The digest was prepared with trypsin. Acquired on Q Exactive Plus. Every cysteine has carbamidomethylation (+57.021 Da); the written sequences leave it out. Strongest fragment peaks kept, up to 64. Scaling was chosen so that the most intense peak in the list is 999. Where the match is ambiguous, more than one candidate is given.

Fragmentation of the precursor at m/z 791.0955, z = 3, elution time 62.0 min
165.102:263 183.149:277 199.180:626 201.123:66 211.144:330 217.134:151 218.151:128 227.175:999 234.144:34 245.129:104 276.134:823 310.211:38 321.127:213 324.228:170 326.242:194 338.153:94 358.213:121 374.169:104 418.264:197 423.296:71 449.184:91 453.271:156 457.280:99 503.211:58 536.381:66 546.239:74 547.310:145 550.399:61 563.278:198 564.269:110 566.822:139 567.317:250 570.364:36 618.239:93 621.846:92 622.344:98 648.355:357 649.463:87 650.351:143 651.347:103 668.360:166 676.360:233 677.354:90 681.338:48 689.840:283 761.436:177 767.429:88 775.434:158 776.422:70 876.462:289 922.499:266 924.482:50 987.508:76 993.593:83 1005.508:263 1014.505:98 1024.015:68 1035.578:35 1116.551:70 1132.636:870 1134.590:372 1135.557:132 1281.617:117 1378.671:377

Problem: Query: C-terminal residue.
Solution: Lysine, K.

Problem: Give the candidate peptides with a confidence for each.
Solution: LIVPIIENTPFEEDLTESLAK 0.99

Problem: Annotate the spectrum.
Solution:
  183.149 internal-PI-CO
  199.180 a2
  201.123 y2-NH3
  211.144 internal-PI
  217.134 internal-PF-CO
  218.151 y2
  227.175 b2
  245.129 internal-PF
  310.211 internal-IVP
  324.228 internal-PII
  326.242 b3
  374.169 internal-PFE
  418.264 y4
  423.296 b4
  453.271 internal-PIIE
  503.211 internal-PFEE
  536.381 b5
  547.310 y5
  567.317 internal-PIIEN
  618.239 internal-PFEED
  648.355 y6
  649.463 b6
  668.360 internal-PIIENT
  689.840 y12++
  761.436 y7
  876.462 y8
  987.508 y9-H2O
  993.593 b9
  1005.508 y9
  1014.505 y18-H2O++
  1116.551 y10-H2O
  1281.617 y11
  1378.671 y12

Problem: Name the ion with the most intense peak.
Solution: The peak at m/z 227.175 is b2: the first 2 residues (LI), charge 1+.

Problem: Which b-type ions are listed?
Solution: b2, b3, b4, b5, b6 and b9.

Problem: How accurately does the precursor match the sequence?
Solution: Calculation gives m/z 791.0929, hence an error of +3.2 ppm.